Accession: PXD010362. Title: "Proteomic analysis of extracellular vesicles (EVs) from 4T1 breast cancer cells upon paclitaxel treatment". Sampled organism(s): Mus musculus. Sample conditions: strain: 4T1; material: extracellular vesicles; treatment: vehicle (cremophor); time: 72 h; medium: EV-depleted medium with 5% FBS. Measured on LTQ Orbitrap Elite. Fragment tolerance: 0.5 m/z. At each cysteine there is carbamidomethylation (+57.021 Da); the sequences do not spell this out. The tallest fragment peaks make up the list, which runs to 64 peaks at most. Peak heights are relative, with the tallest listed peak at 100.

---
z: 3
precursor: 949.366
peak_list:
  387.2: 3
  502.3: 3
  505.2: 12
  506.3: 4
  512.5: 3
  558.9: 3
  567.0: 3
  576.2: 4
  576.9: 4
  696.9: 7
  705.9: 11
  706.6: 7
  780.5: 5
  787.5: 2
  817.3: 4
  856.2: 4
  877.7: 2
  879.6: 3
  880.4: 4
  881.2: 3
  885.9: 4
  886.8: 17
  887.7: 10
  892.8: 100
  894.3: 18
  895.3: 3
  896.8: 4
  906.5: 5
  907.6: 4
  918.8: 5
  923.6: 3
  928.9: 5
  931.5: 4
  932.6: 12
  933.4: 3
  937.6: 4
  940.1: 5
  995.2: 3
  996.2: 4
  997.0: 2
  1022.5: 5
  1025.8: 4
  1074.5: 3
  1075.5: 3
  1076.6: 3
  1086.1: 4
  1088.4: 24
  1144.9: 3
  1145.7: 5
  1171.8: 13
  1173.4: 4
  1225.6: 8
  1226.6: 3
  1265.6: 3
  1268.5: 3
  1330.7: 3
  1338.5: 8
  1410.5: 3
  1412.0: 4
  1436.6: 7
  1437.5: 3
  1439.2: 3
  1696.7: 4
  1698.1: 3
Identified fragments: no assignments
Hits: no confident match